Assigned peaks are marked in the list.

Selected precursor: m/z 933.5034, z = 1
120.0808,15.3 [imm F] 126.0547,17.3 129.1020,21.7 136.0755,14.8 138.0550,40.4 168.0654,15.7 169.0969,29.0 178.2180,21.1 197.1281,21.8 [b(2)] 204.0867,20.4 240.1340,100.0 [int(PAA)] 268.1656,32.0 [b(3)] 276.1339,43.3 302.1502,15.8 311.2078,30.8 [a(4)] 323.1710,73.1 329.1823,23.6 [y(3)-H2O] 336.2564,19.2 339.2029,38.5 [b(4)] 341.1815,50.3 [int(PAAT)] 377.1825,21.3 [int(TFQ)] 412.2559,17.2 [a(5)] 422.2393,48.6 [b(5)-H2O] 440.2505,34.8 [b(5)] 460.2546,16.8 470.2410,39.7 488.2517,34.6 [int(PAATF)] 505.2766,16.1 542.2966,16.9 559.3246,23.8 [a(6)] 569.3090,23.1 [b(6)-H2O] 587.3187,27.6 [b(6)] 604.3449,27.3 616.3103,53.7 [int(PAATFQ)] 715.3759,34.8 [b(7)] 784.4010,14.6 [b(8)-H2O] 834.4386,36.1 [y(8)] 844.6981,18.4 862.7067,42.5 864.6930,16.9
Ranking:
1) VPAATFQSI (prob. 0.99)
Modified residues: none | Chemical formula: C43H68N10O13 | Theoretical neutral mass: 932.4967 Da | Precursor error: -0.7 ppm | Bonds covered: 7 of 8 | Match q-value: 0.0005 | Source protein: E1A-binding protein p400 (EP400, Q96L91) | Position in protein: 2642-2650 | Protein's organism: Homo sapiens | Stretches of unproven order: S8-I9

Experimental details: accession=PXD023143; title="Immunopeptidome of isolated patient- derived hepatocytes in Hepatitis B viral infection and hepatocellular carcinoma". The biological material was derived from Homo sapiens. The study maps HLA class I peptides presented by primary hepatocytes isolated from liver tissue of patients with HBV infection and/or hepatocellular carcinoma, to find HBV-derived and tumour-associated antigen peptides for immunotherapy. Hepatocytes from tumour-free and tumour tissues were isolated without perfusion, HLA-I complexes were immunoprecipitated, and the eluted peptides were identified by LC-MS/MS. Sample conditions: extract: HLA-I bound peptides (immunoprecipitation). Data were acquired on peptides that had not been treated with a protease. Setup: Orbitrap Fusion Lumos, HCD.